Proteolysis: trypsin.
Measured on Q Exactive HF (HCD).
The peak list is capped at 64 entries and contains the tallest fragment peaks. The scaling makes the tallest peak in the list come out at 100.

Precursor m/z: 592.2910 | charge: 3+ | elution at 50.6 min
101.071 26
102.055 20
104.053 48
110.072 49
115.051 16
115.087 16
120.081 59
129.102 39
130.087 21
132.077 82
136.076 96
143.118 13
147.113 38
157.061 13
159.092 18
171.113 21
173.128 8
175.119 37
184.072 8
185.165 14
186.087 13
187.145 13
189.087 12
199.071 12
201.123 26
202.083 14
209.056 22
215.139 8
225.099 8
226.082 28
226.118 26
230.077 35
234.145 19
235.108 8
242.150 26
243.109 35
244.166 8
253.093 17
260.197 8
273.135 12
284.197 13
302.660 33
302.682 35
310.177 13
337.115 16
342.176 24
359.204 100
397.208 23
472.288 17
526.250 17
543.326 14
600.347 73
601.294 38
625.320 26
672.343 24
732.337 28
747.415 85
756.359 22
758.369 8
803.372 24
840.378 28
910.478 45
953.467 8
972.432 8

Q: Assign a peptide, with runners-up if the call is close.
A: NQQLEDHYFGAIPSR
Conf.: 99%

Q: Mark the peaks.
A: 101.071 is imm(Q); 102.055 is imm(E); 110.072 is imm(H); 120.081 is imm(F); 136.076 is imm(Y); 175.119 is y1; 225.099 is b2-18; 226.082 is b2-17; 242.150 is int(GAI); 243.109 is b2; 342.176 is y3-17; 359.204 is y3; 472.288 is y4; 543.326 is y5; 600.347 is y6; 747.415 is y7; 758.369 is y13-17(2+); 910.478 is y8